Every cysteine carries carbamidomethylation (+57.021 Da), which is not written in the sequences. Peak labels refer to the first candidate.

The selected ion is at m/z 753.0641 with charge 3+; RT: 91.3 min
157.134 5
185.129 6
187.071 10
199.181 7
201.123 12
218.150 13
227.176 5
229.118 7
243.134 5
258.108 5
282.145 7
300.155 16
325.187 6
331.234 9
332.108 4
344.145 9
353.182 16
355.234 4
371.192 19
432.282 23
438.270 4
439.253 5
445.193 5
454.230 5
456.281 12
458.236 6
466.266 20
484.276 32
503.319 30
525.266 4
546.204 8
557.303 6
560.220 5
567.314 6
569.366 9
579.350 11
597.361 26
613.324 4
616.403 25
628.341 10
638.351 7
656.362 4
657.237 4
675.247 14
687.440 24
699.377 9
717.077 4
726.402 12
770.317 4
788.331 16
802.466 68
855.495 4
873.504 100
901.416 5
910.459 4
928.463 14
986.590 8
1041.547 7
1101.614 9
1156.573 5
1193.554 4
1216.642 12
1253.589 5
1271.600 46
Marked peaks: int. LA-CO 157.134 | int. LA 185.129 | b2+ 187.071 | int. LI-CO 199.181 | y2-NH3+ 201.123 | y2+ 218.150 | int. LI 227.176 | int. DL 229.118 | int. IE 243.134 | int. ADA 258.108 | b3-H2O+ 282.145 | b3+ 300.155 | y3+ 331.234 | int. ESD 332.108 | int. DLD 344.145 | b4-H2O+ 353.182 | int. GLAL 355.234 | b4+ 371.192 | y4+ 432.282 | int. IESD 445.193 | a5+ 456.281 | b5-H2O+ 466.266 | b5+ 484.276 | y5+ 503.319 | a6+ 569.366 | b6-H2O+ 579.350 | b6+ 597.361 | y6+ 616.403 | y13-H2O++ 656.362 | y7+ 687.440 | b7+ 726.402 | y8+ 802.466 | y9-H2O+ 855.495 | y9+ 873.504 | b9-H2O+ 910.459 | b9+ 928.463 | y10+ 986.590 | b10+ 1041.547 | y11+ 1101.614 | b11+ 1156.573 | y12+ 1216.642 | b12-H2O+ 1253.589 | b12+ 1271.600
Top hit: EGLALIESDLDDIADALATLAK [0.99]
Molecular formula: C98H165N23O37
Calculated monoisotopic mass: 2256.1737 Da
Intensity explained: 83%
Bond coverage: 18 of 21
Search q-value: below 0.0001
From protein: 3-Carboxy-cis,cis-muconate cyclo-isomerase (pcaB2, Q0K907)
Organism: Cupriavidus necator
Observed mass: 2256.170 Da

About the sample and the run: The sample comes from Cupriavidus necator H16. Sample details: strain: H16 (DSM 428); genome: GCA_000009285.2; material: whole cells; setting: chemostat steady state; medium: minimal medium, ammonium limitation (fructose carbon source); dilution rate: 0.25 per hour. The peptides result from digestion with trypsin. Recorded with HCD fragmentation (instrument: Q Exactive HF).